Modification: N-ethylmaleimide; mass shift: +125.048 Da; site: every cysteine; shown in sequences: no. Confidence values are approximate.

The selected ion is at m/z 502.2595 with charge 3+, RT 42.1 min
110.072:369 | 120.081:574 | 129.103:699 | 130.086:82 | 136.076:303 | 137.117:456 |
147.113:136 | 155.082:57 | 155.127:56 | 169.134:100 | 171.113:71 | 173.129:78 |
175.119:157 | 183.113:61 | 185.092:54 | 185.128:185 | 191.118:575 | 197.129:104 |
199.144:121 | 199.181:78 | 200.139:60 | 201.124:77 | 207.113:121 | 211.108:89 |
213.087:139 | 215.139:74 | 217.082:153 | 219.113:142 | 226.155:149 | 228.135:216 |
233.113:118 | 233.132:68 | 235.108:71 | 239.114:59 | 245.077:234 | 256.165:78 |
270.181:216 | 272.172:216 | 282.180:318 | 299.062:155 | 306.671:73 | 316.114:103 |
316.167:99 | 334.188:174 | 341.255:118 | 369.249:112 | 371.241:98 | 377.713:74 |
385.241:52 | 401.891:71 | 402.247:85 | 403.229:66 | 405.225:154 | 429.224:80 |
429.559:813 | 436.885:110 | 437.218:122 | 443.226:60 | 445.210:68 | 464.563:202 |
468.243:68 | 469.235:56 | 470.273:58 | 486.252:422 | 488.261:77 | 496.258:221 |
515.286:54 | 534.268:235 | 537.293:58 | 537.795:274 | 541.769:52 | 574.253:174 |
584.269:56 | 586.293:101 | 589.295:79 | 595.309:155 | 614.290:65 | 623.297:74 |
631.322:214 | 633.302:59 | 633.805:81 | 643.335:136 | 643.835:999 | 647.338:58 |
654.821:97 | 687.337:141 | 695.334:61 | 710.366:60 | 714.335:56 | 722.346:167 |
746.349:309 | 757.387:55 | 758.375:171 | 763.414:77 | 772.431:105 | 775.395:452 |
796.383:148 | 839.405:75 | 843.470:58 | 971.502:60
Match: (+26.02)-LGHAEPKDEMVPR
Assignment confidence: 0.80
Other contenders: other, 0.20
Precursor neutral mass: 1503.757 Da
Annotated peaks: {"y8^2": 486.252, "imm(H)": 110.072, "y6": 746.349, "b5": 534.268, "precursor-H2O^3": 496.258, "y2": 272.172, "b6": 631.322, "b3": 334.188, "y1": 175.119, "b4": 405.225, "y11^3+i": 437.218, "y11^3": 436.885, "b2": 197.129, "y10^2": 586.293, "a2": 169.134, "b6^2": 316.167, "y3": 371.241, "y11^2": 654.821, "y8": 971.502, "y9-H2O^2": 541.769}

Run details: Origin (species): Drosophila melanogaster. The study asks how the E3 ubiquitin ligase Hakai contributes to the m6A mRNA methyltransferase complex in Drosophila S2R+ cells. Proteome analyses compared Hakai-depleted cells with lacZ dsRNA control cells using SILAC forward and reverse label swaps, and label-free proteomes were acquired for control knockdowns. Recorded for this sample: strain: S2R+; material: cells; silac mix: Hakai knockdown (heavy) vs lacZ control knockdown (light), forward. For digestion, trypsin was used. Mass spectrometer Q Exactive Plus, fragmentation HCD.